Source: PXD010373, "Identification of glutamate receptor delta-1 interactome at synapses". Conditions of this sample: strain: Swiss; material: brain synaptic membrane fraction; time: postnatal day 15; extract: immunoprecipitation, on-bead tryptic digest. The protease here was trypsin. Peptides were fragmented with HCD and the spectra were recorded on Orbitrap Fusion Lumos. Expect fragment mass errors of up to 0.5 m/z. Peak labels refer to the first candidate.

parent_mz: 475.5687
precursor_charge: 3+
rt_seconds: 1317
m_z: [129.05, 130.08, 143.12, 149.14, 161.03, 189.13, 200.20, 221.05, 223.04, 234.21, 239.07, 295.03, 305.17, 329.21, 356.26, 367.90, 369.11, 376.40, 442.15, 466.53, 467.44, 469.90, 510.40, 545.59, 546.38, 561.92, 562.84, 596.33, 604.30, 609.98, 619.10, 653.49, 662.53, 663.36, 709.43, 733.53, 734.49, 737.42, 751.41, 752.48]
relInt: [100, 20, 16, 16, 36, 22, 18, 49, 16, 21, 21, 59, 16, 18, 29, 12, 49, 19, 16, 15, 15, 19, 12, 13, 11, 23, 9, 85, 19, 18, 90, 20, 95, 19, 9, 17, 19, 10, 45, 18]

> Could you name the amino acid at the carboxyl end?
Lysine [K].

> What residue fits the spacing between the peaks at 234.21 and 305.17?
The residue matching the gap of 70.96 is alanine (A), residue mass 71.04.

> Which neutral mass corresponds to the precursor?
Result 1423.684 Da; calc: (m/z − 1.00728) × 3.

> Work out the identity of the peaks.
- y2 +SK, 234.21
- y3 +A, 305.17
- y4 +H, 442.15
- y9²⁺, 561.92
- y10²⁺ +N, 619.10
- y11²⁺ +S, 662.53
- b2 +TS, 189.13
- b10²⁺, 596.33
- y1-H2O, 129.05
- a2, 161.03
- precursor-H2O³⁺, 469.90

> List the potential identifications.
TSNFDRYVHASK - very strong, 99%

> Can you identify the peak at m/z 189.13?
m/z 189.13 corresponds to b2, i.e. the first 2 residues (TS), charge 1+.

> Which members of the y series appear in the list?
y2, y3, y4, y9, y10 and y11.

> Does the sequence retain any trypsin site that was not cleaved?
1 altogether: after R6.